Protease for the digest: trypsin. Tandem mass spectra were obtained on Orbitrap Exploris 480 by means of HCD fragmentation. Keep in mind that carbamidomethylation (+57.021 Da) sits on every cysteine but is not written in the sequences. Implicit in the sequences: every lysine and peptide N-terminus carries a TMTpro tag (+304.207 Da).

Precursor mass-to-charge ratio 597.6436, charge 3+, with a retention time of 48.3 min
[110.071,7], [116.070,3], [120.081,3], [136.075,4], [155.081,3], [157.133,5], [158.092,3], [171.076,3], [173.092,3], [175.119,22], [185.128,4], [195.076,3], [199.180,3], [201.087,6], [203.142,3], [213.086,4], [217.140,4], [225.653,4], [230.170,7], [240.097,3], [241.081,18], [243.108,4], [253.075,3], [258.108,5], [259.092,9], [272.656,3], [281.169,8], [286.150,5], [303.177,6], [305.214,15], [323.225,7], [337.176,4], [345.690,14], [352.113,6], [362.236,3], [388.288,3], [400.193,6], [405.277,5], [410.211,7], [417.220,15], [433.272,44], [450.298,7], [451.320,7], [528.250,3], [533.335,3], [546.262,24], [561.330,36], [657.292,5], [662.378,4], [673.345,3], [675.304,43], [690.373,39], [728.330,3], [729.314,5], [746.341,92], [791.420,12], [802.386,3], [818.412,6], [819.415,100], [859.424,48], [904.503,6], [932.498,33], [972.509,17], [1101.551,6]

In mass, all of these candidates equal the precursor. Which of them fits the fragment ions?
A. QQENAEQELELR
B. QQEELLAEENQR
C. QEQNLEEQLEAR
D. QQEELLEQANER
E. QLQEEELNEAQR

The peptide is QQEELLAEENQR (B). Compare the matched b and y ions: 5 for A, 14 for B, 4 for C, 10 for D and 5 for E.

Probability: 0.99
What each peak is: 819.415 (b4), 746.341 (y6), 859.424 (y7), 433.272 (b1), 675.304 (y5), 690.373 (b3), 561.330 (b2), 932.498 (b5), 546.262 (y4), 175.119 (y1), 241.081 (int EE-H2O), 972.509 (y8), 417.220 (y3), 305.214 (intact tag), 791.420 (a4), 259.092 (int EE), 201.087 (int AE), 1101.551 (y9), 400.193 (y3-NH3), 303.177 (y2), 904.503 (a5), 729.314 (y6-NH3), 405.277 (a1), 258.108 (int QE), 286.150 (y2-NH3), 157.133 (int LA-CO), 657.292 (y5-H2O), 662.378 (a3), 185.128 (int LA), 243.108 (int NQ), 158.092 (y1-NH3), 173.092 (int AE-CO), 728.330 (y6-H2O), 673.345 (b3-NH3), 240.097 (int QE-H2O), 802.386 (b4-NH3), 528.250 (y4-H2O), 533.335 (a2)